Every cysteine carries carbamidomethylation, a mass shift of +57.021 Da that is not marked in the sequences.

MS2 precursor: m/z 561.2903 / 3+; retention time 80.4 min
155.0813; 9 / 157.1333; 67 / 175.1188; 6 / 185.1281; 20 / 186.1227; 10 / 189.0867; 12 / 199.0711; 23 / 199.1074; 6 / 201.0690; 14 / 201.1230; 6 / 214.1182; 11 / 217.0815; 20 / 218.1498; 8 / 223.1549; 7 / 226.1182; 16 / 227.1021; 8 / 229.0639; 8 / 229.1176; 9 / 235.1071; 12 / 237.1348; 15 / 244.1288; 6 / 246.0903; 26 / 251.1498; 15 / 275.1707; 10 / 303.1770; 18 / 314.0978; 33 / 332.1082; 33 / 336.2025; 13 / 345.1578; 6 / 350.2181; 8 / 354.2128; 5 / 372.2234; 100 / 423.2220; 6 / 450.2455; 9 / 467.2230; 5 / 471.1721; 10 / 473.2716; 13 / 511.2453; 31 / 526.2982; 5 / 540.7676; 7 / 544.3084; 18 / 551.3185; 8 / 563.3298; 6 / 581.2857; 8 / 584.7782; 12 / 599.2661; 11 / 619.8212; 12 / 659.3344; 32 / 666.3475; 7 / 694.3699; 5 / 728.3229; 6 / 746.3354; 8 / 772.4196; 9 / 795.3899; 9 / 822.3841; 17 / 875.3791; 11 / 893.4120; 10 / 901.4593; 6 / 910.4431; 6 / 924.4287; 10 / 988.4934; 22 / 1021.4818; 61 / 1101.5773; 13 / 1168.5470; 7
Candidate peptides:
  MNVVHLSELDATPGAK, probability 0.99
Formula: C72H120N20O24S | Calculated mass: 1680.8505 Da | Precursor error: -0.9 ppm | Explained intensity: 40% | Backbone bonds with an ion: 13 of 15 | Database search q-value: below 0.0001 | Protein match: Pseudouridine synthase (rluC, Q5LW27)
Labelled peaks: {"y2-17": 201.1230, "y2": 218.1498, "int(PGA)": 226.1182, "b2-17": 229.0639, "b2": 246.0903, "y3": 275.1707, "int(VVH)": 336.2025, "b3": 345.1578, "int(VHL)": 350.2181, "y4-18": 354.2128, "y4": 372.2234, "int(NVVH)": 450.2455, "int(HLSE)": 467.2230, "y5": 473.2716, "y6-18": 526.2982, "y6": 544.3084, "b5": 581.2857, "y12^2": 619.8212, "y7": 659.3344, "b6": 694.3699, "y8": 772.4196, "b8-17": 893.4120, "y9": 901.4593, "b8": 910.4431, "y10": 988.4934, "y11": 1101.5773}
Likely interfering peptide: ALDTDFPEEDKFEK/3 at m/z 561.93, with b2 185.1281, y3 423.2220, y4 551.3185, y5 666.3475, y6 795.3899, y7 924.4287, y8 1021.4818, y9 1168.5470

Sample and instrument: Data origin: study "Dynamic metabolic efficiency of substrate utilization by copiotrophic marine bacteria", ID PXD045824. Species in the dataset: Alteromonas macleodii and Ruegeria pomeroyi DSS-3. Sample conditions: strain: DSS-3; material: cells; medium: acetate. The digestion used trypsin. The peptides were measured on Orbitrap Fusion.